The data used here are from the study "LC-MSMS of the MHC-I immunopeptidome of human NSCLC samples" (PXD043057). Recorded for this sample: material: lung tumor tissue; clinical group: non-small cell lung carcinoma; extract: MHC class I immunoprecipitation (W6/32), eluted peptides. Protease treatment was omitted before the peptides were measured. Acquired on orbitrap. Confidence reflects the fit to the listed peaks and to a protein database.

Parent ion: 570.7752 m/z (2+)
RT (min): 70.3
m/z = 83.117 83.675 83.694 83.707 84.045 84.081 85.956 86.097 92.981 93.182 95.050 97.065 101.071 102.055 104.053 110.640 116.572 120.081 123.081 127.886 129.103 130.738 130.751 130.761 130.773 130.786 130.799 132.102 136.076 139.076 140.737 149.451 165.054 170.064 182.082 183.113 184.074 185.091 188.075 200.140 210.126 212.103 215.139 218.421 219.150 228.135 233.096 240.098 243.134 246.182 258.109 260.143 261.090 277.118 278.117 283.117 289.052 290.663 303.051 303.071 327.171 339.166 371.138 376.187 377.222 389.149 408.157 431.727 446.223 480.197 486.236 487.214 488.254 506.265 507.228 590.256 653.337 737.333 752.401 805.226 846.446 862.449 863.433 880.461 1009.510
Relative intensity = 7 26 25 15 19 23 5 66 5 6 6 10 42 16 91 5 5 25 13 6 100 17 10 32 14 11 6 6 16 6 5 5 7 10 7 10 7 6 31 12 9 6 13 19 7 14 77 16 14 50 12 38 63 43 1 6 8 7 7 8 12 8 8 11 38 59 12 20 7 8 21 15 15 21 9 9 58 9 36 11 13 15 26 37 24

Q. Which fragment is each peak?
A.
y2 +KV	246.182
y3 +M	377.222
y4 +E	506.265
y5 +F	653.337
y5(2+)	327.171
y6 +V	752.401
y7 +Q	880.461
y8 +E	1009.510
b2 +ME	261.090
b3 +Q	389.149
y4-18	488.254
y7-18	862.449
y7-17	863.433
y7-18(2+)	431.727
b3-18	371.138
a2	233.096
int(QV-28)	200.140
int(QV)	228.135
int(EQ-18)	240.098
int(EQ)	258.109
int(MK)	260.143
int(FE)	277.118
int(VFE)	376.187
int(FEM)	408.157
int(VFEM)	507.228
E-18 immonium	84.045
K-17 immonium	84.081
Q immonium	101.071
E immonium	102.055
M immonium	104.053
F immonium	120.081

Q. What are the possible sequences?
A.
1. MEQVFEMKV	0.99

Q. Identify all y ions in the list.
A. y2, y3, y4, y5, y6, y7 and y8.

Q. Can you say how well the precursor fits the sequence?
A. The calculated value is m/z 570.7750, and the resulting error is +0.3 ppm.